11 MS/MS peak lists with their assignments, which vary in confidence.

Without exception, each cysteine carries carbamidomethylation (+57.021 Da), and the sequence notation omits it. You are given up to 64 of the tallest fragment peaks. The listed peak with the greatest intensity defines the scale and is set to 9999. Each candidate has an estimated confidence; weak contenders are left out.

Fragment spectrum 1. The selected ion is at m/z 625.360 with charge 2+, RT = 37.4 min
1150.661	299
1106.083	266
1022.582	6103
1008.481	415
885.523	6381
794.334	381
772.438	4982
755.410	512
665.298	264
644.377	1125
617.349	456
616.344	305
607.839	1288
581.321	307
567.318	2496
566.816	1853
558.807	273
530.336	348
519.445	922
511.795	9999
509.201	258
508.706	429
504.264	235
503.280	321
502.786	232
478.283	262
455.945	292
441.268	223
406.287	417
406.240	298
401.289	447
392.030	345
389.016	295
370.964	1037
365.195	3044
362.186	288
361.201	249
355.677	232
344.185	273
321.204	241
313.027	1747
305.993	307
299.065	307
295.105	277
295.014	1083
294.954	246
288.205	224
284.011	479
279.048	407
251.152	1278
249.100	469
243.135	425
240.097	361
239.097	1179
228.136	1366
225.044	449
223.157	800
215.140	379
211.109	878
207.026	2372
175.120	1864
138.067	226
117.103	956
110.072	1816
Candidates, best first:
  VQHLQNELIR, 0.99
Marked peaks:
  110.072 imm. H
  175.120 y1
  211.109 b2-NH3
  215.140 internal EL-CO
  223.157 internal HL-CO
  228.136 b2
  243.135 internal EL
  251.152 internal HL
  288.205 y2
  365.195 b3
  401.289 y3
  478.283 b4
  502.786 y8-H2O++
  503.280 y8-NH3++
  511.795 y8++
  530.336 y4
  566.816 y9-H2O++
  567.318 y9-H2O++ M+1
  644.377 y5
  755.410 y6-NH3
  772.438 y6
  885.523 y7
  1022.582 y8

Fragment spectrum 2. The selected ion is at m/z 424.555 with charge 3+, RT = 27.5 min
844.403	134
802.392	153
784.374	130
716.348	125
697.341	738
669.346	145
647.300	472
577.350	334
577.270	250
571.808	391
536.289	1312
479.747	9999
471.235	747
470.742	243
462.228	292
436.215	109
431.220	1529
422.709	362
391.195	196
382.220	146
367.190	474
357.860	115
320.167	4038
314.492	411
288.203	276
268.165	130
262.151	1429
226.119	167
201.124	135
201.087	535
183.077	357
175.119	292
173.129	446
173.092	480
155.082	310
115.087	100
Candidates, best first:
  EALPQRWESR, 0.99
Marked peaks:
  173.092 a2
  175.119 y1
  183.077 b2-H2O
  201.087 b2
  226.119 internal PQ
  262.151 y2
  320.167 y7+++
  357.860 y8+++
  367.190 y5++
  382.220 internal PQR
  391.195 y3
  422.709 y6-NH3++
  431.220 y6++
  470.742 y7-H2O++
  471.235 y7-NH3++
  479.747 y7++
  536.289 y8++
  571.808 y9++
  577.270 y4
  697.341 internal PQRWE
  716.348 y5-NH3
  784.374 internal PQRWES
  844.403 y6-NH3

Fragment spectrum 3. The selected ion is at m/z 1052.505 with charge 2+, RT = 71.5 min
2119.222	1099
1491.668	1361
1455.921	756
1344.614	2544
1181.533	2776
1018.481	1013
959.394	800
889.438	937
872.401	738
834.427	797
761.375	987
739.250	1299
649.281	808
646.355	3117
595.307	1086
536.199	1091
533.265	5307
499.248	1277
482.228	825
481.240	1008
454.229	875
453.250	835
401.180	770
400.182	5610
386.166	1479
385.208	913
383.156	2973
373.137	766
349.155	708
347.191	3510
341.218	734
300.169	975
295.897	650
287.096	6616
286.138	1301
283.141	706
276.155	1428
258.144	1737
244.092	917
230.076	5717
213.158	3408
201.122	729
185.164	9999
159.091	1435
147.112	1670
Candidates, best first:
  VINDGLFYYEQDLWAEK at M+1, 0.90
Marked peaks:
  147.112 y1
  159.091 imm. W
  185.164 a2
  213.158 b2
  230.076 internal ND
  244.092 internal QD
  258.144 y2-H2O
  276.155 y2
  286.138 internal DGL
  287.096 internal NDG
  300.169 internal LW
  347.191 y3
  400.182 internal INDG
  481.240 b5-H2O
  482.228 b5-NH3
  499.248 b5
  533.265 y4
  536.199 internal YEQD
  595.307 b6-NH3
  646.355 y5
  761.375 y6
  872.401 y7-NH3
  889.438 y7
  1018.481 y8
  1181.533 y9
  1344.614 y10
  1491.668 y11

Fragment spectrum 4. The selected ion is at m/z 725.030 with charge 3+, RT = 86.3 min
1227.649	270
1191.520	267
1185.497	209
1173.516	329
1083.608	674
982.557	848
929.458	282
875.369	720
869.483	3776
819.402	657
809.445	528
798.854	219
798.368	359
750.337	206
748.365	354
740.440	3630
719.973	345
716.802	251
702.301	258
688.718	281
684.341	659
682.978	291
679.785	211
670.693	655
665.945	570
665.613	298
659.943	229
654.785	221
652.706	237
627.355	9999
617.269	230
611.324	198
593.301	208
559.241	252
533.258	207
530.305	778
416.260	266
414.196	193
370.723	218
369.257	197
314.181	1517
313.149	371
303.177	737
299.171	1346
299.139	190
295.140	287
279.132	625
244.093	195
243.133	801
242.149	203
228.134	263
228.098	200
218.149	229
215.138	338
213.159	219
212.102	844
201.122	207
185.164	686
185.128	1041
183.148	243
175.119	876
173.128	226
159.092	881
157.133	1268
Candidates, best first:
  ALNPSQTSM(+15.99)SGTLELPNIGAR, 0.90
Marked peaks:
  157.133 a2
  175.119 y1
  185.128 b2
  212.102 internal NP
  215.138 internal TL
  228.134 internal LN
  242.149 internal IGA
  243.133 internal LE
  295.140 internal PSQ-H2O
  299.171 b3
  303.177 y3
  313.149 internal PSQ
  314.181 y6++
  370.723 y7++
  414.196 internal PSQT
  416.260 y4
  530.305 y5
  593.301 b6-H2O
  627.355 y6
  740.440 y7
  869.483 y8
  929.458 y18-NH3++
  982.557 y9
  1083.608 y10
  1173.516 b12-H2O
  1191.520 b12

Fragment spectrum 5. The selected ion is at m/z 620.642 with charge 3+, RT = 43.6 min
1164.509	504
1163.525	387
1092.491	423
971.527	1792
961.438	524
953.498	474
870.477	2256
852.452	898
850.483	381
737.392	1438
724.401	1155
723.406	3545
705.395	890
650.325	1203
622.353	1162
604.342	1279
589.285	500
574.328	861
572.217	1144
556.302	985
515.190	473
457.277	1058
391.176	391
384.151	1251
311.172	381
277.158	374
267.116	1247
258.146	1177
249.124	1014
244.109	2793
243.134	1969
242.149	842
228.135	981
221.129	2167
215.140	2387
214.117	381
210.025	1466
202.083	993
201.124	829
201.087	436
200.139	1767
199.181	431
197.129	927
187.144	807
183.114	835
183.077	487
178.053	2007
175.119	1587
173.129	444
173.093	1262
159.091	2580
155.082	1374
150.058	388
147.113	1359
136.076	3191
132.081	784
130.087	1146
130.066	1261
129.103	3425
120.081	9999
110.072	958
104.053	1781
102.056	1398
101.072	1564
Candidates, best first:
  EASNMGWLTFTFSLQK, 0.90
Marked peaks:
  101.072 imm. Q
  102.056 a1
  104.053 imm. M
  120.081 imm. F
  129.103 y1-H2O
  130.087 y1-NH3
  147.113 y1
  159.091 imm. W
  173.093 a2
  173.129 internal SL-CO
  183.077 b2-H2O
  183.114 internal SL-H2O
  187.144 internal LT-CO
  197.129 internal LT-H2O
  201.087 b2
  201.124 internal SL
  202.083 internal SN
  215.140 internal LT
  221.129 internal TF-CO
  242.149 internal LQ
  244.109 internal GW
  249.124 internal TF
  258.146 y2-NH3
  384.151 b4-H2O
  457.277 y4-H2O
  515.190 b5-H2O
  572.217 b6-H2O
  604.342 y5-H2O
  622.353 y5
  705.395 y6-H2O
  723.406 y6
  852.452 y7-H2O
  870.477 y7
  953.498 y8-H2O
  971.527 y8

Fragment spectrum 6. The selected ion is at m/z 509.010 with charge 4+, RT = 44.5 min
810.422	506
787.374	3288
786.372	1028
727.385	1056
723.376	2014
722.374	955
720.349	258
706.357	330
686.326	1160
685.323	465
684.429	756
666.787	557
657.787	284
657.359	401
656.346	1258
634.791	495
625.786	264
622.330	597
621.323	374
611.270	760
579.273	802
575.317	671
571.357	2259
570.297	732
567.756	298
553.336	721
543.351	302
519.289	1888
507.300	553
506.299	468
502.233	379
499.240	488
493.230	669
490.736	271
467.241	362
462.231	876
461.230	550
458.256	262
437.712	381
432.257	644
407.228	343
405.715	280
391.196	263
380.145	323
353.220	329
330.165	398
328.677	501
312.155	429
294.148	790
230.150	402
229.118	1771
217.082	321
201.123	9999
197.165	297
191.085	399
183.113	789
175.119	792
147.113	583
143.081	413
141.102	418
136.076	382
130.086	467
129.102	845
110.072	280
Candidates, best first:
  KLESLLQSMEM(+15.99)AHSGSLR, 0.95
Marked peaks:
  110.072 imm. H
  175.119 y1
  312.155 internal LES-H2O
  328.677 y6++
  330.165 internal LES
  353.220 b3-H2O
  405.715 y8-CH4SO++
  432.257 y4
  437.712 y8++
  458.256 b4
  493.230 y9-H2O++
  502.233 y9++
  519.289 y5
  553.336 b5-H2O
  567.756 y10++
  579.273 y11-CH4SO++
  611.270 y11++
  656.346 y6
  666.787 y12-NH3++
  684.429 b6
  727.385 y7
  810.422 y8-CH4SO

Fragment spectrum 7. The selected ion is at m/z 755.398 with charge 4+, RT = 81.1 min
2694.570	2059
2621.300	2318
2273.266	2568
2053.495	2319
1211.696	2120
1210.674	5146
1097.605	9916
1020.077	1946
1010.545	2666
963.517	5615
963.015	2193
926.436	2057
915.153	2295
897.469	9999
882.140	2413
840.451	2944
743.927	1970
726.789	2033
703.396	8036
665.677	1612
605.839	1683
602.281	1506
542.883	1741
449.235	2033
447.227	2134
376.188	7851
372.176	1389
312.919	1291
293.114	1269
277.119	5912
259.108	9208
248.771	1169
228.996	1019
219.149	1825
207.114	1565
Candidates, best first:
  (+42.01)-SFVAYEELIKEGDTAILSLGHGAMVAVR, 0.90
Marked peaks:
  259.108 b2-H2O
  277.119 b2
  293.114 internal YE
  372.176 internal EEL
  376.188 b3
  447.227 b4
  449.235 y9++
  605.839 y12++
  703.396 y7
  840.451 y8
  897.469 y9
  963.015 y19++
  1010.545 y10
  1097.605 y11
  1210.674 y12

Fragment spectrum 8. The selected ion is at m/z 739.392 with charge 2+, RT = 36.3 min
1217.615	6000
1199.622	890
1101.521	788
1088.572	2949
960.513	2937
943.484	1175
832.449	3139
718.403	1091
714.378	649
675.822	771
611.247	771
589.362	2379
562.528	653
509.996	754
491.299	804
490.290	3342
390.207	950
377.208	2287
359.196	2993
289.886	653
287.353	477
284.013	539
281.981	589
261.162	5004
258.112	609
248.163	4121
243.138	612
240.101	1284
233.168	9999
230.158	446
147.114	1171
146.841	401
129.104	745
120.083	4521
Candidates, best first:
  FLEQQ(+0.98)NKVLETK, 0.35
  FLEQQN(+0.98)KVLETK, 0.35
  FLEQ(+0.98)QNKVLETK, 0.25
Marked peaks, assuming the first:
  120.083 imm. F
  129.104 y1-H2O
  147.114 y1
  233.168 a2
  240.101 internal EQ-H2O
  243.138 internal LE
  248.163 y2
  258.112 internal EQ
  261.162 b2
  359.196 y3-H2O
  377.208 y3
  390.207 b3
  490.290 y4
  589.362 y5

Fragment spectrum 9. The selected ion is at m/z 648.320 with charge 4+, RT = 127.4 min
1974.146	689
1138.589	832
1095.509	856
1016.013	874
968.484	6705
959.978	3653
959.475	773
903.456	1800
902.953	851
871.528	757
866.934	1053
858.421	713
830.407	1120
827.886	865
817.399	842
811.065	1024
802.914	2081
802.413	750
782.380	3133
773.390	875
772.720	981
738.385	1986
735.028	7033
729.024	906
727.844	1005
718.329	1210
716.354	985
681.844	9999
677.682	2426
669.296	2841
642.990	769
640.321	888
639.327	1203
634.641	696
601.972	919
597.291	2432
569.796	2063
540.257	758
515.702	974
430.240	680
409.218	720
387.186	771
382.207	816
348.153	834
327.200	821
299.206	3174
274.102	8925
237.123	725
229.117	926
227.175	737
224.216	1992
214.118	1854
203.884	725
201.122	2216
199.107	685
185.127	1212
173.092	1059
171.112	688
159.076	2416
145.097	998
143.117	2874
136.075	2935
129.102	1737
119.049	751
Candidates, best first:
  TGDLGDINAEQLPGREHLNEPGTR at M+1, 0.85
Marked peaks:
  159.076 b2
  274.102 b3
  387.186 b4
  430.240 y4
  601.972 y16+++
  677.682 y18+++
  681.844 y12++
  735.028 y20+++
  738.385 y13++
  772.720 y21+++
  802.413 y14++
  802.914 y14++ M+1
  811.065 y22+++
  858.421 y15-NH3++
  866.934 y15++
  959.475 y17++
  959.978 y17++ M+1
  1016.013 y18++

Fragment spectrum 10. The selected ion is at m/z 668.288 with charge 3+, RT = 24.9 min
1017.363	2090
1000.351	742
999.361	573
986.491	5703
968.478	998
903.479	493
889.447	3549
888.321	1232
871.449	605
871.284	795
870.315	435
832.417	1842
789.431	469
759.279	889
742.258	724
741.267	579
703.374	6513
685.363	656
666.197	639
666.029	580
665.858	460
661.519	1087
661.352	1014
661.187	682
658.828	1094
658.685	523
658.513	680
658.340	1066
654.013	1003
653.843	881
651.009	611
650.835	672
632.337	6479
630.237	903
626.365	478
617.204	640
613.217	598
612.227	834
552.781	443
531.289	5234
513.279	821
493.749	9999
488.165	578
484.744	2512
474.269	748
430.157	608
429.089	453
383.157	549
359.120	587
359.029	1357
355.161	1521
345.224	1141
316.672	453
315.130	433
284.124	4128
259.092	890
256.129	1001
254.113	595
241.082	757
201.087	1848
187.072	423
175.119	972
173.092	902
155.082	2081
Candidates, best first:
  EAAENDEEEPGEATGEAVR, 0.99
Marked peaks:
  155.082 internal PG
  173.092 a2
  175.119 y1
  187.072 internal GE
  201.087 b2
  241.082 internal EE-H2O
  254.113 b3-H2O
  259.092 internal EE
  284.124 internal EPG
  315.130 internal AEN
  316.672 y6++
  345.224 y3
  355.161 internal PGEA
  359.120 internal END
  383.157 b4-H2O
  430.157 internal AEND
  474.269 y4
  484.744 y10-H2O++
  488.165 internal ENDE
  493.749 y10++
  513.279 y5-H2O
  531.289 y5
  612.227 b6-H2O
  613.217 b6-NH3
  630.237 b6
  632.337 y6
  685.363 y7-H2O
  703.374 y7
  741.267 b7-H2O
  742.258 b7-NH3
  759.279 b7
  832.417 y8
  870.315 b8-H2O
  888.321 b8
  968.478 y10-H2O
  986.491 y10
  999.361 b9-H2O
  1017.363 b9

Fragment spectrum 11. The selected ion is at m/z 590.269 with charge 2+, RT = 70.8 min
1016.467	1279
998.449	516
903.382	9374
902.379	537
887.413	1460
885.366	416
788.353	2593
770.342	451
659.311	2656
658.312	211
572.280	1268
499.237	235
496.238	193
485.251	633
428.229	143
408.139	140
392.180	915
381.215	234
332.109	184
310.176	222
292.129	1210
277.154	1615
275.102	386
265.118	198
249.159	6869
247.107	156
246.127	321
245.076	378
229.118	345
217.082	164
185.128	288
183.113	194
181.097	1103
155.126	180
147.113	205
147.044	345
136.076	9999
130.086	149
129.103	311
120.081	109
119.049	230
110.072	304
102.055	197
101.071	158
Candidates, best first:
  YQVEYDAYK at M+1, 0.75
  YQ(+0.98)VEYDAYK, 0.15
Marked peaks, assuming the first:
  101.071 imm. Q
  102.055 imm. E
  129.103 y1-H2O
  130.086 y1-NH3
  136.076 imm. Y
  147.113 y1
  229.118 internal VE
  275.102 b2-NH3
  292.129 b2
  310.176 y2
  381.215 y3
  392.180 internal VEY
  408.139 internal EYD
  496.238 y4
  499.237 y8-H2O++
  788.353 y6
  887.413 y7
  998.449 y8-NH3

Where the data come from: Derived from Homo sapiens. Protein cleavage by trypsin. Note that fragmentation was by HCD.